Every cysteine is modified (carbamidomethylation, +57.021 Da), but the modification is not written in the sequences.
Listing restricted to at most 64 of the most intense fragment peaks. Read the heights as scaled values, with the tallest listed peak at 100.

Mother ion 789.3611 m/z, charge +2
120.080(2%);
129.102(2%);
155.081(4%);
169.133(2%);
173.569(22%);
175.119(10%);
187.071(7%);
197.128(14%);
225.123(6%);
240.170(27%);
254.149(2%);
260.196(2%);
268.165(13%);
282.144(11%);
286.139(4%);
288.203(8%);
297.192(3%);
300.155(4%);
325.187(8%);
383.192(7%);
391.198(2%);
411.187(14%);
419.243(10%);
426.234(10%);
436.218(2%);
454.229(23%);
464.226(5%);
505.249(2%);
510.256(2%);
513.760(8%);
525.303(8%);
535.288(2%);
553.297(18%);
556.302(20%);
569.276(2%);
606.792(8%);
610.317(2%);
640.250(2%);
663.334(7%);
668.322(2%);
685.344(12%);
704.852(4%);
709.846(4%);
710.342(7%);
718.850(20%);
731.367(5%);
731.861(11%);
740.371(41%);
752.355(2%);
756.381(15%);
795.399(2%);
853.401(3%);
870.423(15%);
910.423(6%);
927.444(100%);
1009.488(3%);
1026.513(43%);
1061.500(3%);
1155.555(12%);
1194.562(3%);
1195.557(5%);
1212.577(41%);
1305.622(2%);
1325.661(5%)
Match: AT[Phospho]LGEVGNAEHMLR
Confidence: near certain
PTMs: phosphorylation on T2; Molecular formula: C62H105N20O24PS; Calculated mass: 1576.7069 Da; Observed mass: 1576.708 Da; Residues the ladder does not order: A1-T2
Fragment matches: 927.444 y8, 1026.513 y9, 1212.577 y11, 740.371 prec-H3PO4++, 454.229 b5-H3PO4, 556.302 y4, 553.297 b6-H3PO4, 870.423 y7, 756.381 y6, 268.165 b3-H3PO4, 685.344 y5, 1155.555 y10, 282.144 internal-LGE-H2O, 419.243 y3, 175.119 y1, 513.760 y9++, 325.187 b4-H3PO4, 288.203 y2, 606.792 y11++, 187.071 internal-GE, 663.334 y12++, 910.423 y8-NH3, 1325.661 y12, 464.226 y8++, 1195.557 y11-NH3, 155.081 b2-H3PO4, 286.139 internal-GEV, 704.852 y13-H3PO4++, 300.155 internal-LGE, 1061.500 b11-H3PO4, 1009.488 y9-NH3, 1194.562 y11-H2O, 853.401 y7-NH3, 569.276 y10-H2O++, 610.317 b7-H3PO4, 668.322 y5-NH3, 1305.622 b13-H3PO4, 505.249 y9-NH3++, 795.399 b9-H3PO4

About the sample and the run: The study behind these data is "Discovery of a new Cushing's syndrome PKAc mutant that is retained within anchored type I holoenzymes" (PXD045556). The study's record names Escherichia coli and Homo sapiens.